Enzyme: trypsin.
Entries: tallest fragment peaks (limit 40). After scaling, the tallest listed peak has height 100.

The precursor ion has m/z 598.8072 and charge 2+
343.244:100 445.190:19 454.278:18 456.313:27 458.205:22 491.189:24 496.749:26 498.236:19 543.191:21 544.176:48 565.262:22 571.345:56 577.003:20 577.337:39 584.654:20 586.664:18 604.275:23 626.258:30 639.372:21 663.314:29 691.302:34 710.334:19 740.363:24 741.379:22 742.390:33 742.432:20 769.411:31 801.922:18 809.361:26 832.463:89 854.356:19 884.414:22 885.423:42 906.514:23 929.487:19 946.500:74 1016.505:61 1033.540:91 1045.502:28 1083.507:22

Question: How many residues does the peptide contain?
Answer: Peptide length = 10 residues.

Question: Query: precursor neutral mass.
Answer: By the relation M = (m/z − 1.00728) × 2, M is 1195.600 Da.

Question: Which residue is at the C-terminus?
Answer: Lysine, i.e. K.

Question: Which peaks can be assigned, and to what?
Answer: 456.313 y4+ | 491.189 int NNFD | 571.345 y5+ | 626.258 b5+ | 832.463 y7+ | 854.356 b7+ | 929.487 y8-NH3+ | 946.500 y8+ | 1016.505 y9-NH3+ | 1033.540 y9+

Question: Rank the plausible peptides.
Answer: YSNNFDIPVK
Confidence: 99%

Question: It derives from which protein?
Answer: asparagine--tRNA ligase (PBK173_000042300, A0A113QSG8), residues 432 to 441.